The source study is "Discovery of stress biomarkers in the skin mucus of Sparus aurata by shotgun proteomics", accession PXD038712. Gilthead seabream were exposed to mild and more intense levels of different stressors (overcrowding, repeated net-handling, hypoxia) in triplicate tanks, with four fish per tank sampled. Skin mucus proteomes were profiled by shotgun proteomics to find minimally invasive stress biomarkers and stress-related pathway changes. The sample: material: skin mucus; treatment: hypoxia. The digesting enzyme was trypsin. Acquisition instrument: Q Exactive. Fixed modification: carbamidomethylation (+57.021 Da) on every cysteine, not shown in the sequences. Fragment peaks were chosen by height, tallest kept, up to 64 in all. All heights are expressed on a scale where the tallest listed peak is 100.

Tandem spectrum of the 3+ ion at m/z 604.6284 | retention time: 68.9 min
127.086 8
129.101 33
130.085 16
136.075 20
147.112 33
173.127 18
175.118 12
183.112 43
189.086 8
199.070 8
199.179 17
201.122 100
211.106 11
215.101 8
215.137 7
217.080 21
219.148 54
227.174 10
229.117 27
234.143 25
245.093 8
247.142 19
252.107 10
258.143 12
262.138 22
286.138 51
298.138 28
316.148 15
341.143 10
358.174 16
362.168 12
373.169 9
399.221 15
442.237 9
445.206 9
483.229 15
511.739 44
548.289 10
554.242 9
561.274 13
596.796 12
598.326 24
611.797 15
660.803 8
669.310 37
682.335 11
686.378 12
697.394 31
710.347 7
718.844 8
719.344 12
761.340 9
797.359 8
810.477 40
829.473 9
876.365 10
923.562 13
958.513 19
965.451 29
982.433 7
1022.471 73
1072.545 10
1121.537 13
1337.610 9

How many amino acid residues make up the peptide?
Residues: 16.

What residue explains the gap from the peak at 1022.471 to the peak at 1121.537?
Measured gap 99.066 versus residue mass 99.068: a match to valine (V).

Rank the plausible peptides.
EVFVDTVGPADKYEDK
Estimated confidence: 0.99
Other candidates: -

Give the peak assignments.
147.112 y1 | 262.138 y2 | 554.242 y4 | 682.335 y5 | 797.359 y6 | 965.451 y8 | 483.229 y8++ | 1022.471 y9 | 511.739 y9++ | 1121.537 y10 | 561.274 y10++ | 611.797 y11++ | 1337.610 y12 | 669.310 y12++ | 718.844 y13++ | 229.117 b2 | 129.101 y1-H2O | 130.085 y1-NH3 | 373.169 y3-H2O | 660.803 y12-NH3++ | 211.106 b2-H2O | 358.174 b3-H2O | 201.122 a2 | 189.086 DT-CO internal | 199.070 DT-H2O internal | 215.101 VD internal | 217.080 DT internal | 219.148 VF-CO internal | 247.142 VF internal | 258.143 TVG internal | 298.138 VDT-H2O internal | 316.148 VDT internal | 341.143 GPAD internal | 362.168 FVD internal | 136.075 Y immonium | 719.344 y13++ 13C

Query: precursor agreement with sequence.
The calculated m/z comes out at 604.6281, for an error of +0.5 ppm.

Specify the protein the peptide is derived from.
Ribonuclease (RNASEH2A, A0A671YHT2), residues 138 to 153.